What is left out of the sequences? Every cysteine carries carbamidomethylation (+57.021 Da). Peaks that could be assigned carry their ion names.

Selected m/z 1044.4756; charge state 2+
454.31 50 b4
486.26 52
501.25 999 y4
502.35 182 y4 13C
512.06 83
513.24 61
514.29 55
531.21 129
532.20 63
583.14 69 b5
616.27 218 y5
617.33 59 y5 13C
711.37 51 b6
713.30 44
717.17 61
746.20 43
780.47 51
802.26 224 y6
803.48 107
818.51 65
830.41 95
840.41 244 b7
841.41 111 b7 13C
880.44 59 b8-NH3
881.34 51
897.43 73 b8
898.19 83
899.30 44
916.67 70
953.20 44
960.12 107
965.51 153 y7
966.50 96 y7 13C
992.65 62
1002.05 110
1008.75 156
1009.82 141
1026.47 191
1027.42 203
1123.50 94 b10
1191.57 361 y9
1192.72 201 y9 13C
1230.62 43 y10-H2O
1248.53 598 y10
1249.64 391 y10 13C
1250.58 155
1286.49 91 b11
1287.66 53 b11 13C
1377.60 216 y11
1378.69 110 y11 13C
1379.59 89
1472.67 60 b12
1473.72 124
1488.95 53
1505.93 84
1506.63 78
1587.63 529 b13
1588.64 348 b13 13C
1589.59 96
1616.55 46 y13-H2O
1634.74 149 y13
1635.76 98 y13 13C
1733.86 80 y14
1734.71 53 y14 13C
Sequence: APWVEQEGPEYWDPQTR - 99%
Mass error: -0.9 ppm
Bonds covered: 10 of 16
Precursor neutral mass: 2086.937 Da
Order not fixed by the main ion series: A1-W3, P9-E10, P14-R17

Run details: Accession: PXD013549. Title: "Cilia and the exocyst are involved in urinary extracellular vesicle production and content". The sample derives from Canis lupus familiaris. Sample details: strain: MDCK; material: extracellular vesicles from conditioned medium; medium: MEM with 5% exosome-depleted FBS; extract: ultracentrifugation pellet, tryptic digest. Peptides were generated by digestion with trypsin. Instrument | LTQ Orbitrap Elite. Low-resolution MS/MS; allow 0.5 m/z on fragment masses.